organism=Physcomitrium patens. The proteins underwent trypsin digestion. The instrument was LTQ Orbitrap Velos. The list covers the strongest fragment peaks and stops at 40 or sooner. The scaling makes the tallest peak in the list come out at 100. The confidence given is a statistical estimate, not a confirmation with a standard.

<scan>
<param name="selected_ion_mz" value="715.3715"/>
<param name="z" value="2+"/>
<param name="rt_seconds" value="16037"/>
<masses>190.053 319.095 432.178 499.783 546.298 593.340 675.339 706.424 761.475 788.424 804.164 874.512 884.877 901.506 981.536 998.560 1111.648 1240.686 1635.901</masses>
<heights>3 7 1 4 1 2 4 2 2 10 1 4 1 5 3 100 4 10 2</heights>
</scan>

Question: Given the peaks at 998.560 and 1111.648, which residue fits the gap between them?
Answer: The interval measures 113.088 and matches leucine or isoleucine (L/I), residue mass 113.084.

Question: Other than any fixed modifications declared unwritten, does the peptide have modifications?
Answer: Yes, the peptide is modified: acetylation on the N-terminus and oxidation on M1.

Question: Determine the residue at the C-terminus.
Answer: R = arginine.

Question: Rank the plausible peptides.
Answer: [+42.0106]-M[+15.9949]ELPLLENSAVR (very strong)

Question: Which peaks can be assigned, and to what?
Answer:
mz,ion
190.053,b(1)
319.095,b(2)
432.178,b(3)
499.783,y(9) 2+
546.298,y(5)
675.339,y(6)
788.424,y(7)
901.506,y(8)
981.536,y(9)-NH3
998.560,y(9)
1111.648,y(10)
1240.686,y(11)

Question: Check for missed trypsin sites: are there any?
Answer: It has none.

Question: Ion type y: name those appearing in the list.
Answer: y5, y6, y7, y8, y9, y10 and y11.

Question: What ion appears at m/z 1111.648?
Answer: The peak at m/z 1111.648 is the ion y(10), which here means the last 10 residues (LPLLENSAVR), charge 1+.